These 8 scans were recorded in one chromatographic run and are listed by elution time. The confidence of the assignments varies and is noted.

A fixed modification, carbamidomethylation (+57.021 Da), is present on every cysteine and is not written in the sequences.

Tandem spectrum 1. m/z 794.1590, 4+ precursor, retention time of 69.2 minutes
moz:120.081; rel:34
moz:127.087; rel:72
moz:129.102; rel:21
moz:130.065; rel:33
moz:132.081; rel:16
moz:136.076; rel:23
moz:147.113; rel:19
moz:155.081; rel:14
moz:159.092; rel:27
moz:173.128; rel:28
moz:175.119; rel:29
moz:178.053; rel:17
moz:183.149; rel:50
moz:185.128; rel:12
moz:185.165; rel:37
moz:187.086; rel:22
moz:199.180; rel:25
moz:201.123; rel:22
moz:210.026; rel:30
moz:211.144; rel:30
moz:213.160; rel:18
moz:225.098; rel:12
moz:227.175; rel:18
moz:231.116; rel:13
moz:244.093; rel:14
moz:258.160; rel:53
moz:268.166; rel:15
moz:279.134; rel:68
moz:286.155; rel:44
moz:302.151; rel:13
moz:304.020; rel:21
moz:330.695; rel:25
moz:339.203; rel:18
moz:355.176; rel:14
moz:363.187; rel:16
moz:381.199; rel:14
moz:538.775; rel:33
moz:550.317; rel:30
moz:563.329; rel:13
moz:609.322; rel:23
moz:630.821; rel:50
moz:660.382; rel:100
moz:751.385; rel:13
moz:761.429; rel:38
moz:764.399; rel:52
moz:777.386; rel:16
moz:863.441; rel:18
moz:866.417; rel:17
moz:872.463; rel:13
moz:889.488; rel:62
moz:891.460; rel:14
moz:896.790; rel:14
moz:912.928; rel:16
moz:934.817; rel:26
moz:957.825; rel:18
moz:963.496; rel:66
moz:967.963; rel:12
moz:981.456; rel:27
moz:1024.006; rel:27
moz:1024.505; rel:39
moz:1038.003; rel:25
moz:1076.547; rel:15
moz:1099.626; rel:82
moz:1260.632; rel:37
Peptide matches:
- VWSLTGQVAEDRFPESHLPIQTPGAFLR with a sodium ion in place of a proton (+21.982 Da) (unlocalised) (toss-up)
Assigned peaks:
120.08	immonium F
159.09	immonium W
175.12	y1
258.16	a2
286.16	b2
330.70	y6++
339.20	internal-PIQ
355.18	b3-H2O
550.32	y10++
563.33	y5
660.38	y6
761.43	y7
872.46	y8-NH3
889.49	y8
896.79	y24+++
912.93	b16++
963.50	y26+++
981.46	b17++
1038.00	b18++
1099.63	y10

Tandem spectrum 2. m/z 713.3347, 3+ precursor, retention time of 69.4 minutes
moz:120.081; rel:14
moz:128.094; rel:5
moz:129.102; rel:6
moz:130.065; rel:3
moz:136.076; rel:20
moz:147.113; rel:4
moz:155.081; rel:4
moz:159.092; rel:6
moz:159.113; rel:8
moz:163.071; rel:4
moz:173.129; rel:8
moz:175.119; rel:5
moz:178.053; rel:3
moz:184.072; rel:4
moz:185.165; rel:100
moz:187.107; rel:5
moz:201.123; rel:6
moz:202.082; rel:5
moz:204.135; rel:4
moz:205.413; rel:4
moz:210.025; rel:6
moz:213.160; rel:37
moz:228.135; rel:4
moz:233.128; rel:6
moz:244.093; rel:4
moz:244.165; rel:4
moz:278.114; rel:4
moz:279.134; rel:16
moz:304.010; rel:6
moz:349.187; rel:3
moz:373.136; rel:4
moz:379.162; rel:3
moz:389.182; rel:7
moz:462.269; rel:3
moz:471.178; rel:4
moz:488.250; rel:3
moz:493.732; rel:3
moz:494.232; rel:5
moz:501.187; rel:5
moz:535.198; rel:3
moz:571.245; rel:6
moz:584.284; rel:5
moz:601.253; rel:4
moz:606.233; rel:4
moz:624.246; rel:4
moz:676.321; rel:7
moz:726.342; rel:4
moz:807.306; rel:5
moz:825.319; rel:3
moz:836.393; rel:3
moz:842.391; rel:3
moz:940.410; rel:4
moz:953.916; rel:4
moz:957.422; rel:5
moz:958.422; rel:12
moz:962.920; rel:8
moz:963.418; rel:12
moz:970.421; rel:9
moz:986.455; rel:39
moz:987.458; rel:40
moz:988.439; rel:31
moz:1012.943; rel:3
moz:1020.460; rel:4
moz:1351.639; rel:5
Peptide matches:
- QDEFPGIPSPLDAAVECHR (likely)
Assigned peaks:
120.08	immonium F
175.12	y1
244.09	b2
373.14	b3
584.28	y10++
601.25	y4
676.32	y12++
842.39	y7
957.42	y8
1351.64	y12

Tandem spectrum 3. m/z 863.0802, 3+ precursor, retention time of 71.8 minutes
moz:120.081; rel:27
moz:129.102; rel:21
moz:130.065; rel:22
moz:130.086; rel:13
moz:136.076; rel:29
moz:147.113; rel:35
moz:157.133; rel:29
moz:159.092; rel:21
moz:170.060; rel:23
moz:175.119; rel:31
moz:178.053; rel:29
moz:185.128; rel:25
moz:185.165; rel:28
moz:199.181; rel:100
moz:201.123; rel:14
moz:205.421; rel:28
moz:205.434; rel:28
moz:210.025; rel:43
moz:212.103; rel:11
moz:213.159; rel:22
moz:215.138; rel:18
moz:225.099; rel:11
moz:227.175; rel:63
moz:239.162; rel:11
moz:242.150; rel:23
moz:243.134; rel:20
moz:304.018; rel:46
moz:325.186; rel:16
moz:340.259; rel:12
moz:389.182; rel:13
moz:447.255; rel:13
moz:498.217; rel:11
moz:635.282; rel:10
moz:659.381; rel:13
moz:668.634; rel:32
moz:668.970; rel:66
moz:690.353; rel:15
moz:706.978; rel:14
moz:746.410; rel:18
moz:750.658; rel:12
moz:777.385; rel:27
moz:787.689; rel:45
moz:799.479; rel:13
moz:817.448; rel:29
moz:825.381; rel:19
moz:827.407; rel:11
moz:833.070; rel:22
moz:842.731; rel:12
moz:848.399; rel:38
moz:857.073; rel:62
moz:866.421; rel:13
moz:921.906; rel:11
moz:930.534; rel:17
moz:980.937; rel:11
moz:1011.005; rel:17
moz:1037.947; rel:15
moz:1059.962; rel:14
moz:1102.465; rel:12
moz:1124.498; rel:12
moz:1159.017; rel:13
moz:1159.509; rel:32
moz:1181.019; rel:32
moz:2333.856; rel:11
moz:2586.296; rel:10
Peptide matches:
- LILEDCGITATGCQSLASALVSNR and a calcium ion in place of two protons (+37.947 Da), position not fixed by the fragments (toss-up)
Assigned peaks:
175.12	y1
199.18	a2
227.18	b2
340.26	b3
659.38	y6
746.41	y7
787.69	y22+++
817.45	y8
825.38	y23+++
857.07	prec-H2O+++
930.53	y9
1059.96	y20++
1124.50	b10
1181.02	y22++

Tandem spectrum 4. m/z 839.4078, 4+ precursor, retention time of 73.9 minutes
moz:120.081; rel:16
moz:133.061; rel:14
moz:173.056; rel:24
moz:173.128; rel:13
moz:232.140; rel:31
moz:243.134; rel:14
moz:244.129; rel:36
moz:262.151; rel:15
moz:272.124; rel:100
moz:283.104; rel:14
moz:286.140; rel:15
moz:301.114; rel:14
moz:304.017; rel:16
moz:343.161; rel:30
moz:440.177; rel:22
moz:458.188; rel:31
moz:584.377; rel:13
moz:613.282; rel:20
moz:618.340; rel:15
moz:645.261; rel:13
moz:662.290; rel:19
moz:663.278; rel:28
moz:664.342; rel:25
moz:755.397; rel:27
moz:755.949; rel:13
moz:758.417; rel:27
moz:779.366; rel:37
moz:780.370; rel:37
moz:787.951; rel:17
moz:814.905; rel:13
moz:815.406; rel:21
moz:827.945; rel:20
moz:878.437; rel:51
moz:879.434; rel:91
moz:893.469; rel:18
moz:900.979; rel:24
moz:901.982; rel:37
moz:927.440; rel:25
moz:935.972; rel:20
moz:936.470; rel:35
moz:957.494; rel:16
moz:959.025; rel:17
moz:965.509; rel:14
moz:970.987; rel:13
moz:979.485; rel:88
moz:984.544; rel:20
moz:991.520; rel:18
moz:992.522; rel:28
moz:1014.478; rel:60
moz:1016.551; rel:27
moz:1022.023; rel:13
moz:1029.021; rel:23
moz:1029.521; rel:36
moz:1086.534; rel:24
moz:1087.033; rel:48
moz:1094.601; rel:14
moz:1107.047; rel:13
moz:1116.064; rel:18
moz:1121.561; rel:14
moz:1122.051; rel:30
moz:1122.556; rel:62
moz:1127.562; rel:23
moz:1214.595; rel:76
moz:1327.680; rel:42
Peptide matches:
- GTEKWSIVAESKVCNAVVTGLSSGQEYQFR plus an aluminium ion in place of three protons (+23.958 Da), site not determined (long shot)
Assigned peaks:
120.08	immonium F
440.18	b4
878.44	y16++
927.44	y7
1014.48	y8
1107.05	y20-NH3++
1127.56	b21++
1214.60	y10

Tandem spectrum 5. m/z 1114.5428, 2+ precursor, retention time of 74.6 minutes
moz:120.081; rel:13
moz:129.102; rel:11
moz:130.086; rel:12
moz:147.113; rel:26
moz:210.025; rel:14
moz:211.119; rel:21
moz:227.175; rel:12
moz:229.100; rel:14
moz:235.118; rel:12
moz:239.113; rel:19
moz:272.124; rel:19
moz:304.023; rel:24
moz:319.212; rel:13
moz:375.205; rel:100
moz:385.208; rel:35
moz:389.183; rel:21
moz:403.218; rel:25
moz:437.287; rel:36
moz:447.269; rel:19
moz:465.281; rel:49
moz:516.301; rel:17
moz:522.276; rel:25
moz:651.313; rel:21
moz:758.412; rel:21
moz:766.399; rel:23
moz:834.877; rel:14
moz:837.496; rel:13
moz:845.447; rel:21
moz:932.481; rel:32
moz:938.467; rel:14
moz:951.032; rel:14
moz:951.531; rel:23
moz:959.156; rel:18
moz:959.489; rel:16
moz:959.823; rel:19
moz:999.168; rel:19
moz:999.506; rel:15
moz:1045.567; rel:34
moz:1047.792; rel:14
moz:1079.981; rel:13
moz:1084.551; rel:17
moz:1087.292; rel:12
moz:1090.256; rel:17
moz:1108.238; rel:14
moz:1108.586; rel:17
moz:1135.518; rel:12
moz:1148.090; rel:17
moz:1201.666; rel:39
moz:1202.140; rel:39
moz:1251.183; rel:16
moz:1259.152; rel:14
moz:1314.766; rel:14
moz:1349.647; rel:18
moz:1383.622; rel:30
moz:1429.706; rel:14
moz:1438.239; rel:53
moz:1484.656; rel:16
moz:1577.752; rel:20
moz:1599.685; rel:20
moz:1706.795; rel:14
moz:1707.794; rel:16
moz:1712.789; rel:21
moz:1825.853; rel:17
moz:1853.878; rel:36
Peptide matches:
- TTSLILDTPQAADLDEFPMK with a sodium ion in place of a proton (+21.982 Da); the site is not settled (very likely)
Assigned peaks:
120.08	immonium F
129.10	y1-H2O
130.09	y1-NH3
147.11	y1
272.12	b3-H2O
375.21	y3
385.21	b4-H2O
403.22	b4
516.30	b5
522.28	y4
651.31	y5
845.45	b8
1349.65	b13
1383.62	y12
1484.66	y13
1577.75	b15
1599.69	y14
1706.80	b16
1707.79	b16 13C
1712.79	y15
1825.85	y16
1853.88	b17

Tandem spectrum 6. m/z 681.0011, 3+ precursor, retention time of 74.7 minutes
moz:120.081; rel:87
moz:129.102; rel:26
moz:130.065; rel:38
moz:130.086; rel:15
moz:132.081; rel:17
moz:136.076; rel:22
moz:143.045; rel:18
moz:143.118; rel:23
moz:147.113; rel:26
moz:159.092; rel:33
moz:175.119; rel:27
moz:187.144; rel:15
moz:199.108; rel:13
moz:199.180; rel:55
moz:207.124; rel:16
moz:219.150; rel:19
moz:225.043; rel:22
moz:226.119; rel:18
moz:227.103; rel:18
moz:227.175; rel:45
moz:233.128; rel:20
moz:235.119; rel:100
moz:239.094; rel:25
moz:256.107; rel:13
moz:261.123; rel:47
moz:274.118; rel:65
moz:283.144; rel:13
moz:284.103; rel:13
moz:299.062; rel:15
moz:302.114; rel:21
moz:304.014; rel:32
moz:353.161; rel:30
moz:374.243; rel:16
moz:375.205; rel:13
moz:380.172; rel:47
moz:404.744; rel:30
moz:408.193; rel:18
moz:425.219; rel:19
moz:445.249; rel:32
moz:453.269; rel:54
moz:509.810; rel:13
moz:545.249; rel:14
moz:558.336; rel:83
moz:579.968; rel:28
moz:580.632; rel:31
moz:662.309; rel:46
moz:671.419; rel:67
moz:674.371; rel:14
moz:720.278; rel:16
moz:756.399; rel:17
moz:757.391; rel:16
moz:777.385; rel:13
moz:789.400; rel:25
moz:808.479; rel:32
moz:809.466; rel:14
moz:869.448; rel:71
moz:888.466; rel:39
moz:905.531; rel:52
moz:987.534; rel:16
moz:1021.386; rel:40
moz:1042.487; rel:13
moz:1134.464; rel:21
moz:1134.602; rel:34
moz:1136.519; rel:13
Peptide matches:
- DWPELQDDIPHILAQAR with an aluminium ion in place of three protons (+23.958 Da); the site is not settled (very likely)
Assigned peaks:
159.09	immonium W
175.12	y1
274.12	a2
284.10	b2-H2O
302.11	b2
404.74	y7++
445.25	y4
453.27	y8++
509.81	y9++
558.34	y5
671.42	y6
757.39	y13++
808.48	y7
905.53	y8

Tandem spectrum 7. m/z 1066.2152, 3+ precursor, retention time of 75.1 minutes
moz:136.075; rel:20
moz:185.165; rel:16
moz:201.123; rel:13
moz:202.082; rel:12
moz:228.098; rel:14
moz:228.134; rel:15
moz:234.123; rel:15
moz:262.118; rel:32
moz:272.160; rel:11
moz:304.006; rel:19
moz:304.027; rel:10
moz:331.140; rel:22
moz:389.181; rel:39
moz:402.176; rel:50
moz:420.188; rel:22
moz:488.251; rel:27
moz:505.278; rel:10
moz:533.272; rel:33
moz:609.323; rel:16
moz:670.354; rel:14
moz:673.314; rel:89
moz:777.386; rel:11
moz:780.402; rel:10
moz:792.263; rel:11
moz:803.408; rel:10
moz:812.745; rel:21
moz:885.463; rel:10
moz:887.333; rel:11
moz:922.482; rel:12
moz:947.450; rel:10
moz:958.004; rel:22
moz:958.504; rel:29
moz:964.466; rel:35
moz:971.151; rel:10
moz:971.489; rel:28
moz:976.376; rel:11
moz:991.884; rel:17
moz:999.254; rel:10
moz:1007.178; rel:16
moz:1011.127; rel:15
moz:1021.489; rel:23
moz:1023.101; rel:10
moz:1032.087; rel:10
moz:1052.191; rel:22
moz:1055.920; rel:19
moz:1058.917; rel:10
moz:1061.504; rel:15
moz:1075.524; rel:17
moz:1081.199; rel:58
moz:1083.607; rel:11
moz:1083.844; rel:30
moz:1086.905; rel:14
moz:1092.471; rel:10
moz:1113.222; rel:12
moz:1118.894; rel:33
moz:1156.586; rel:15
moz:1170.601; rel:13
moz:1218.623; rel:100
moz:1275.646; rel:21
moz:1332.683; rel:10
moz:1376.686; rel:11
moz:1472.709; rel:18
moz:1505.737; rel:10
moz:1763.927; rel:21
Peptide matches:
- NFSAIIN[Deamidated]PPQACILAIGASEDKLVPADNEK (long shot)
- NFSAIINPPQACILAIGASEDKLVPADNEK selected as M+1 (long shot)
Assigned peaks (best match):
234.12	a2
262.12	b2
272.16	internal-SAI
331.14	b3-H2O
402.18	b4-H2O
420.19	b4
505.28	a5
533.27	b5
673.31	y6
885.46	y8
1156.59	b22++
1218.62	y23++
1332.68	y25++
1472.71	y14
1763.93	b17-H2O

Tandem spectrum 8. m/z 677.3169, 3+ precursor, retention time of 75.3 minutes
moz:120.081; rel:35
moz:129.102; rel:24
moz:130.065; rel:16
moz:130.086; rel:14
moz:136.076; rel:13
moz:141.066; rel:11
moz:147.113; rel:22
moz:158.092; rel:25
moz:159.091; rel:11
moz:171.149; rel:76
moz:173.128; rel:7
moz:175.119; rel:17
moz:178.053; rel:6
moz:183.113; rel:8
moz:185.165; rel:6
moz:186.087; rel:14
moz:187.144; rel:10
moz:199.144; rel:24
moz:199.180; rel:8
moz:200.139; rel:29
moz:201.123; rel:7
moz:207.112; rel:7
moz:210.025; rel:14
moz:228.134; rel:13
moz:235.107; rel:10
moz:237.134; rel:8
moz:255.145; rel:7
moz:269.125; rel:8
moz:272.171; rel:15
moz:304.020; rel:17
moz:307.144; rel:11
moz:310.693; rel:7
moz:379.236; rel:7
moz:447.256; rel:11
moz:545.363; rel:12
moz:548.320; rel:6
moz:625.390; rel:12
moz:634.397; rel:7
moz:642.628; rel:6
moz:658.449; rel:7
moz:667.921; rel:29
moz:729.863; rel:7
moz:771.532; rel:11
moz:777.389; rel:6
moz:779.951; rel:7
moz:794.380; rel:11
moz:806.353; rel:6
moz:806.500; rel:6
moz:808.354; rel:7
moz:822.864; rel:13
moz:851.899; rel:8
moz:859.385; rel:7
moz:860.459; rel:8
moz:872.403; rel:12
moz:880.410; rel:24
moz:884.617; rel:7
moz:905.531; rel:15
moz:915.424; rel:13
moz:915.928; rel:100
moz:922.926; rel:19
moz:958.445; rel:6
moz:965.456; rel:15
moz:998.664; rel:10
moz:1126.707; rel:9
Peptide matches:
- NATVNILEEMNLTELCK + a potassium ion in place of a proton (+37.956 Da) (site open) (toss-up)
Assigned peaks:
129.10	y1-H2O
130.09	y1-NH3
147.11	y1
158.09	a2
186.09	b2
269.13	b3-H2O
307.14	y2
822.86	y13++
872.40	y14++
922.93	y15++
958.45	y16++

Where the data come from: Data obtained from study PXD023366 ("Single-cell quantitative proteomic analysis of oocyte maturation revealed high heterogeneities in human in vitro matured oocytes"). The biological source of the sample is Homo sapiens. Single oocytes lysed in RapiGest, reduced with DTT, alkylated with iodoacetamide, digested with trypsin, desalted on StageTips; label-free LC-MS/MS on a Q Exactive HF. Sample details: material: oocyte (single cell); time: metaphase II; treatment: in vivo maturation. Digestion of the proteins employed trypsin. The spectra come from Q Exactive HF, and fragmentation was by HCD.